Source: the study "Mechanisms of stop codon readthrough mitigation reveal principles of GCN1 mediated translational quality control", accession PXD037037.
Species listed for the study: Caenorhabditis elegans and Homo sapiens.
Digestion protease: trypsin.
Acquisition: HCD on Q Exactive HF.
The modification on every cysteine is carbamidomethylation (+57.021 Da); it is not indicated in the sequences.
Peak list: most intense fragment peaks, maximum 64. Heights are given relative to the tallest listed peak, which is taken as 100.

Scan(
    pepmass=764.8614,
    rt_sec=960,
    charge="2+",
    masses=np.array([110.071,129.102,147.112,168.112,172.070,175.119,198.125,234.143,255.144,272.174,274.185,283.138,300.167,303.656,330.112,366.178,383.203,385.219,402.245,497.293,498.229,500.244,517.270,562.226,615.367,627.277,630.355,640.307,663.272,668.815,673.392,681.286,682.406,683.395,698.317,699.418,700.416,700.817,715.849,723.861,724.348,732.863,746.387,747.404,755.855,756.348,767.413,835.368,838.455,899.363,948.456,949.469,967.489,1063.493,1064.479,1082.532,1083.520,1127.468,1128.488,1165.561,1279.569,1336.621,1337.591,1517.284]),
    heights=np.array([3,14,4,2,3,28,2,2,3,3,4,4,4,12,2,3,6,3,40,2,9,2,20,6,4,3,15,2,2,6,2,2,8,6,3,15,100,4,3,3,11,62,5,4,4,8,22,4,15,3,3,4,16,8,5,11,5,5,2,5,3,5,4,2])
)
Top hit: KGNM[+15.9949]DEAHIDQVR
Reliability: 99%
Other candidates: none
Modified residues: oxidation on M4
Molecular formula: C61H101N21O23S
Precursor mass error: -1.1 ppm
Explained intensity: 58%
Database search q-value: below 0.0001
From protein: Lysine-rich nucleolar protein 1 (KNOP1, Q1ED39)
Order not shown by the fragments: G2-N3
Labelled peaks:
prec-CH4SO++	732.86
y3	402.25
y1	175.12
y6	767.41
y4	517.27
y8	967.49
y5	630.36
y7	838.46
y9	1082.53
b5-CH4SO	498.23
prec-NH3++	756.35
b4-CH4SO	383.20
y12-CH4SO++	668.82
b5	562.23
y12-CH4SO	1336.62
b10	1127.47
y10-CH4SO	1165.56
b3-NH3	283.14
y8-H2O	949.47
prec-H2O++	755.86
b12-NH3	1337.59
y12++	700.82
y2	274.19
b8-CH4SO	835.37
b3	300.17
internal HID	366.18
immonium H	110.07
b9-CH4SO	948.46
internal GN	172.07
a3	272.17
b8	899.36
y3-NH3	385.22
y4-NH3	500.24
b2-H2O	168.11